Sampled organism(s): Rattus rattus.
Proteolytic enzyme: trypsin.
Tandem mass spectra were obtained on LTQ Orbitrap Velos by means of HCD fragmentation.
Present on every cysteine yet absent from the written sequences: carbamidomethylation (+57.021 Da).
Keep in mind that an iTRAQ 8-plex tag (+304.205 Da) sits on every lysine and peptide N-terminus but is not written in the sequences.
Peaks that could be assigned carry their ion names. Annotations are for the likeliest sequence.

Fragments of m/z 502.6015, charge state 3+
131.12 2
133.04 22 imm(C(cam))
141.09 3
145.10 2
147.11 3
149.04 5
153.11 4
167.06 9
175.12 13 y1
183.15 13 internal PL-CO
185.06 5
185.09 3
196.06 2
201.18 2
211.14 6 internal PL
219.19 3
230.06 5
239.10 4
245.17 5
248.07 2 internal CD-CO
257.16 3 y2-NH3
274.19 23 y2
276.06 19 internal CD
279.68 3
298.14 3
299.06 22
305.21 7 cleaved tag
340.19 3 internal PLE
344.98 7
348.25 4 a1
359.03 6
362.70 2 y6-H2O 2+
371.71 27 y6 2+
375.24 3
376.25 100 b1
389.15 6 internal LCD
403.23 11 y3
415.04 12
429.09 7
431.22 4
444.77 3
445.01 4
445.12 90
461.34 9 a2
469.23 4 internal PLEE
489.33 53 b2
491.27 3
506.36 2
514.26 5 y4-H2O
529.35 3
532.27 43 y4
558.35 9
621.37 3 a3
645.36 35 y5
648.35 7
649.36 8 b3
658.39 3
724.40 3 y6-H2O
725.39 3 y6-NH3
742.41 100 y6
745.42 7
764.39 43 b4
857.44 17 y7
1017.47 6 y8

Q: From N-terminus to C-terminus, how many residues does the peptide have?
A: The peptide has 10 residues.

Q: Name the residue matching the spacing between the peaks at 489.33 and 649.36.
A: gap=160.03; residue=cysteine (C) with carbamidomethylation; residue mass=160.03

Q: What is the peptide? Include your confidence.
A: ALCDPLEEVR (99%)

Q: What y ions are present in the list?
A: y1, y2, y3, y4, y5, y6, y7 and y8.

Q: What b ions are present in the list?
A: b1, b2, b3 and b4.